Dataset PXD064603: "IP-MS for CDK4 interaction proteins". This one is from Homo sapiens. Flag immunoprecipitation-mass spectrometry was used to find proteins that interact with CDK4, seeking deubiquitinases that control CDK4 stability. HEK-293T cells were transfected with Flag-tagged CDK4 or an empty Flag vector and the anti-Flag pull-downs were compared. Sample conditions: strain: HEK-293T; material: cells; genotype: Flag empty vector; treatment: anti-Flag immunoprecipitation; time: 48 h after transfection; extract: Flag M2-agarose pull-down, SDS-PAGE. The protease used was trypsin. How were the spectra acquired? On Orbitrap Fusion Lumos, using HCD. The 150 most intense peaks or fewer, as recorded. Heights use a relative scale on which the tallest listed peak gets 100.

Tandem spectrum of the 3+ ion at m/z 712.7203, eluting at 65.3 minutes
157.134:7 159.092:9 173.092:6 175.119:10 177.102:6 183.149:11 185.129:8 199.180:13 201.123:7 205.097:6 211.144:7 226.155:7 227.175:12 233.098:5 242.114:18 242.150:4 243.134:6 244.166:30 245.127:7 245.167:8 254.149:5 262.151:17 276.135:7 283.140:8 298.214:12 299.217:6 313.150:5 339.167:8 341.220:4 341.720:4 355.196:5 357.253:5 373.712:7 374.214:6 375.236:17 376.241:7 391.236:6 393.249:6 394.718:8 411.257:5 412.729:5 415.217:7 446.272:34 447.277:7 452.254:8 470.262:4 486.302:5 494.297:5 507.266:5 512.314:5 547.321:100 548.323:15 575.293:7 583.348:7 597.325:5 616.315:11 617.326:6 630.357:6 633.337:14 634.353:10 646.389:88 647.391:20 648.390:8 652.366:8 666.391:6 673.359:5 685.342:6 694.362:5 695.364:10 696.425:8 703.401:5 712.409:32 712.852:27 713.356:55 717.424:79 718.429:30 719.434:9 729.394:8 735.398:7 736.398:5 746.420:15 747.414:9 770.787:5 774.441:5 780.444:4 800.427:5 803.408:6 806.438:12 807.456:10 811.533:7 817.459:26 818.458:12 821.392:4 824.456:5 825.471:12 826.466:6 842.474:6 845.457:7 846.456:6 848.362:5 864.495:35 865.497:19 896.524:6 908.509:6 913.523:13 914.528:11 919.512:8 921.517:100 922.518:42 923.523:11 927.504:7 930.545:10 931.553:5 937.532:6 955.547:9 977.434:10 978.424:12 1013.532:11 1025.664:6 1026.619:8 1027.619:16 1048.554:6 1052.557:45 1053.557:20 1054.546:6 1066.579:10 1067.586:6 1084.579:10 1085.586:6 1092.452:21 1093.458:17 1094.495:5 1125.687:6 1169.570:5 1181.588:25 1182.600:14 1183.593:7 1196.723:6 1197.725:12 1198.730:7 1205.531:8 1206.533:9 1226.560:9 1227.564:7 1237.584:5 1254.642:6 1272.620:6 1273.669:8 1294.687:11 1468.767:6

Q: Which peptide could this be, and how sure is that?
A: ASTPISITALEMGFAVTAISR
Conf.: confident

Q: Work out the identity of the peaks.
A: y1 = 175.12, y2 = 262.15, y3 = 375.24, y4 = 446.27, y5 = 547.32, y6 = 646.39, y7 = 717.42, y8 = 864.50, y9 = 921.52, y10 = 1052.56, y12 = 1294.69, b5 = 470.26, b10 = 955.55, y2-NH3 = 245.13, b3-H2O = 242.11, b4-H2O = 339.17, b5-H2O = 452.25, b7-H2O = 652.37, b9-H2O = 824.46, b10-H2O = 937.53, b11-H2O = 1066.58, b13-H2O = 1254.64, internal AL-CO = 157.13, internal TA = 173.09, internal GF-CO = 177.10, internal PI-CO = 183.15, internal AL = 185.13, internal IS = 201.12, internal GF = 205.10, internal PI = 211.14, internal LE = 243.13, internal GFA = 276.14, internal TALE = 415.22, internal PISITA = 583.35, y3 isotope = 376.24, y4 isotope = 447.28, y5 isotope = 548.32, y6 isotope = 647.39, y6 2nd isotope = 648.39, y7 isotope = 718.43, y7 2nd isotope = 719.43, y8 isotope = 865.50, y9 isotope = 922.52, y9 2nd isotope = 923.52, y10 isotope = 1053.56, b11-H2O isotope = 1067.59

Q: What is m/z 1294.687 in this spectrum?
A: What appears at m/z 1294.687 is y12, namely the last 12 residues (LEMGFAVTAISR), charge 1+.